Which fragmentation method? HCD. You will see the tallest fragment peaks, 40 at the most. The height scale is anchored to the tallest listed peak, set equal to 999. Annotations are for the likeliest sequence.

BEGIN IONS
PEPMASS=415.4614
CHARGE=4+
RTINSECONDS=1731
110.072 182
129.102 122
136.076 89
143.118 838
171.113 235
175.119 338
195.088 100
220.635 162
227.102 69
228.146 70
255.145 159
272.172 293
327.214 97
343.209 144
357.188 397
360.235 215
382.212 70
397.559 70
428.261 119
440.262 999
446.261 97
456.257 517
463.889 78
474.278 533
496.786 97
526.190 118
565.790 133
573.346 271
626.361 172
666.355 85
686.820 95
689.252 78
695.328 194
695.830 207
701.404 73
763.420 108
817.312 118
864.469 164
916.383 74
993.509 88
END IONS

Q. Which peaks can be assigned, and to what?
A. 175.119 y1 +R, 360.235 y3 +GK, 474.278 y4 +N, 573.346 y5 +V, 701.404 y6 +Q, 864.469 y7 +Y, 993.509 y8 +E, 565.790 y9^2+ +H, 695.328 y12^2+ +GSD, 463.889 y12^3+, 171.113 b2 +AV, 343.209 y3-NH3, 686.820 y12-NH3^2+, 143.118 a2, 110.072 immonium H, 136.076 immonium Y, 695.830 y12^2+ 13C

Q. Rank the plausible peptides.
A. AVVGSDHEYQVNGKR
Probability correct: 99%

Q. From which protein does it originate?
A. Septin-9 (SEPTIN9, Q9UHD8), residues 498 to 512.

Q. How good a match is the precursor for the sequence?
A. The expected m/z is 415.4616, making the error -0.4 ppm.